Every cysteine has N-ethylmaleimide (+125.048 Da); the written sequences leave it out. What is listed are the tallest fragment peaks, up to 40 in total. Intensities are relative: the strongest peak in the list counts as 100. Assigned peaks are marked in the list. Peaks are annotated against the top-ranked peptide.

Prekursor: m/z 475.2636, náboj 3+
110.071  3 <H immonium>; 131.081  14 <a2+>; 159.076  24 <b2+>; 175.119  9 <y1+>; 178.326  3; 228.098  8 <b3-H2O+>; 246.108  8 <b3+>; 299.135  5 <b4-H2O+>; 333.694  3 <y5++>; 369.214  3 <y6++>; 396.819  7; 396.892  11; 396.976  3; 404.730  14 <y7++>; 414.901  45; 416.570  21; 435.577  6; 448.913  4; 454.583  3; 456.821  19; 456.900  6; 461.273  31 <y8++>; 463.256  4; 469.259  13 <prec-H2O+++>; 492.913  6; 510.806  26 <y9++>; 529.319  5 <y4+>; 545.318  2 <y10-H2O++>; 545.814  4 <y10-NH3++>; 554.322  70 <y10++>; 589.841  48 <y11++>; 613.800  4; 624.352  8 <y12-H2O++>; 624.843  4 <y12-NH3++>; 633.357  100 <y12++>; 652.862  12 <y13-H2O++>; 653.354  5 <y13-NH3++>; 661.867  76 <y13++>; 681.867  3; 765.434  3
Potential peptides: {"TGSASVLAAHPTRR": "high, 99%"}
Modifications: none | Error: -0.1 ppm | Backbone bonds with an ion: 11 of 13 | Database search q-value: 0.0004 | Order not fixed by the main ion series: P11-R13

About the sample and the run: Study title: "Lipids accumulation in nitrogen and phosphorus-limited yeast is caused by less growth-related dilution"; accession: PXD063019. Species in the dataset: Yarrowia lipolytica and Rhodotorula toruloides. Recorded for this sample: strain: IFO0880; material: cells; method: label-free data-dependent acquisition, Orbitrap Fusion Lumos. Proteins were digested with trypsin. Fragmented by HCD.